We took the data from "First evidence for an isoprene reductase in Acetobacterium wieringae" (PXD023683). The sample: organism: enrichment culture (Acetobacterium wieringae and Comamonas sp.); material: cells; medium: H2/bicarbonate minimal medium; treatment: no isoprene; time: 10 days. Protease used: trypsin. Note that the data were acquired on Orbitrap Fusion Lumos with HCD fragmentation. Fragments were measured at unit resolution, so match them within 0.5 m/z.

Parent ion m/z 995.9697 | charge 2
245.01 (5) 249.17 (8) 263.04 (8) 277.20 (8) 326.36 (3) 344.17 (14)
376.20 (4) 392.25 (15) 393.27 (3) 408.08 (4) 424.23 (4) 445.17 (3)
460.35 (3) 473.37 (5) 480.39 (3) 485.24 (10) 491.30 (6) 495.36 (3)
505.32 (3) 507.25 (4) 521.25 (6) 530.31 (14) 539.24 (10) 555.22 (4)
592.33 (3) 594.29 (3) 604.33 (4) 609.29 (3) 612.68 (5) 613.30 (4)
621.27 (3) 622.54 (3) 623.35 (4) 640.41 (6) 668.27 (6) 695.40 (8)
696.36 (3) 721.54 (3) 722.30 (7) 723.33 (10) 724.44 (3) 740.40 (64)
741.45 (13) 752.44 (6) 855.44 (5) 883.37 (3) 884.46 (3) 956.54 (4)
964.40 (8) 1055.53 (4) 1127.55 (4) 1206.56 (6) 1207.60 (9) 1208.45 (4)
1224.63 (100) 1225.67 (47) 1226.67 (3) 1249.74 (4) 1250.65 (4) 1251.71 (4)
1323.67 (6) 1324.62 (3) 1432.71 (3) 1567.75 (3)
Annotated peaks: y3 (376.20); y4 (473.37); y5 (530.31); y7 (740.40); y8 (855.44); y9 (956.54); y11 (1127.55); y12 (1224.63); y13 (1323.67); y15 (1567.75); b2 (277.20); b3 (424.23); b4 (539.24); b5 (668.27); y7-NH3 (723.33); y12-H2O (1206.56); y12-NH3 (1207.60); b4-H2O (521.25); a2 (249.17); a5 (640.41); y7-NH3 M+1 (724.44); y7 M+1 (741.45); y12-NH3 M+1 (1208.45); y12 M+1 (1225.67); y13 M+1 (1324.62)
Top hit: YLFDEVPGNTDPLGPDNK (prob. 99%)
PTMs: none | Calculated monoisotopic mass: 1989.9320 Da | Intensity explained: 65% | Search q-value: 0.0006 | Observed mass: 1989.925 Da